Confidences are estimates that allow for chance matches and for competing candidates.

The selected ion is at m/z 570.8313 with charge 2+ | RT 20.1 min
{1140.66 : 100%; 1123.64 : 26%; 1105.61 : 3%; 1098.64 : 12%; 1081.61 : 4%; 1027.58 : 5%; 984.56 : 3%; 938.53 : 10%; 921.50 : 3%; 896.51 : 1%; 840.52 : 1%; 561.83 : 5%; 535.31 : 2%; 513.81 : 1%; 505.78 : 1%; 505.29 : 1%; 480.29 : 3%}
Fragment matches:
| m/z | ion |
|---|---|
| 505.29 | b9++ |
| 561.83 | parent-H2O++ |
| 921.50 | b8-NH3+ |
| 938.53 | b8+ |
| 984.56 | y9+ |
| 1140.66 | parent+ |
Match: RPRARSVDAL
Assignment confidence: good, 90%
Alternatives: n/a
Modifications: none
Elemental formula: C47H85N19O14
Mass error: -3.8 ppm
Share of listed intensity explained: 68%
Bonds covered: 3 of 9
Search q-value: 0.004
Measured neutral mass: 1139.648 Da
Order taken from the database: P2-D8

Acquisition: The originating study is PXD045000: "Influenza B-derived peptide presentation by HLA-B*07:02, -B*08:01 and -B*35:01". The sample was sourced from Homo sapiens. Conditions of this sample: strain: C1R.B*07:02; material: B-lymphoblastoid cells; genotype: transfected with HLA-B*07:02; treatment: uninfected; extract: HLA class I peptides immunopurified with W6/32 antibody; fraction: pool 1. Protease: none. Instrument of acquisition: Q Exactive.